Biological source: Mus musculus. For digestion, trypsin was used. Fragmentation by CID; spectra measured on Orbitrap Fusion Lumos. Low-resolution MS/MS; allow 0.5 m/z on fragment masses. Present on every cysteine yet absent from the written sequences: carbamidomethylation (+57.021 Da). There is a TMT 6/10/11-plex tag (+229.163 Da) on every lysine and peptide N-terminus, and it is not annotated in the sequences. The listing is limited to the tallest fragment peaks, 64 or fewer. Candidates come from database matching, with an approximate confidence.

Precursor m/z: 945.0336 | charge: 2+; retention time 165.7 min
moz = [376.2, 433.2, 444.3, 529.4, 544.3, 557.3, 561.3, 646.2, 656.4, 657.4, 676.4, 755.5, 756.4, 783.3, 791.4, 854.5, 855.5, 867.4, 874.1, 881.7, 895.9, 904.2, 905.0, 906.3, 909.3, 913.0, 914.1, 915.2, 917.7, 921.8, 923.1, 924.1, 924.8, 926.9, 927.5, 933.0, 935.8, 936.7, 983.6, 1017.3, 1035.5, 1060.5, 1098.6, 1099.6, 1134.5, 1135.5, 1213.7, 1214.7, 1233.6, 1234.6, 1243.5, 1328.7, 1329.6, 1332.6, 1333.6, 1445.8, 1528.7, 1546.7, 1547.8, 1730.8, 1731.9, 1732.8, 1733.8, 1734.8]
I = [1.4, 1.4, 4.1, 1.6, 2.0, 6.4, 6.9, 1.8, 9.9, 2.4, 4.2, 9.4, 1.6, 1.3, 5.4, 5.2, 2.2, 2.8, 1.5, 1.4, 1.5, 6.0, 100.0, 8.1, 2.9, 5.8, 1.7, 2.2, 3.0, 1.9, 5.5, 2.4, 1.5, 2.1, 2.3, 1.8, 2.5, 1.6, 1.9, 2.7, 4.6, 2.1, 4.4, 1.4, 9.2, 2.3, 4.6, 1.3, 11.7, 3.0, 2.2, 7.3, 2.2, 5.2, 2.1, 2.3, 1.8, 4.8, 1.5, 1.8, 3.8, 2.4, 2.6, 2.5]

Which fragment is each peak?
y1 376.2
y2 433.2
y3 561.3
y4 676.4
y5 791.4
y7 1035.5
y8 1134.5
y9 1233.6
y10 1332.6
y11 1445.8
y12 1546.7
b2 444.3
b3 557.3
b4 656.4
b5 755.5
b6 854.5
b7 983.6
b8 1098.6
b9 1213.7
b10 1328.7
a3 529.4
b4 isotope 657.4
b5 isotope 756.4
b6 isotope 855.5
b8 isotope 1099.6
y8 isotope 1135.5
b9 isotope 1214.7
y9 isotope 1234.6
b10 isotope 1329.6
y10 isotope 1333.6
y12 isotope 1547.8

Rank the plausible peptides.
LTLVVVEDDDQGK
Estimated confidence: near certain
Runners-up: none found

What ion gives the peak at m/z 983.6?
m/z 983.6 is labelled b7, which refers to the first 7 residues (LTLVVVE), charge 1+.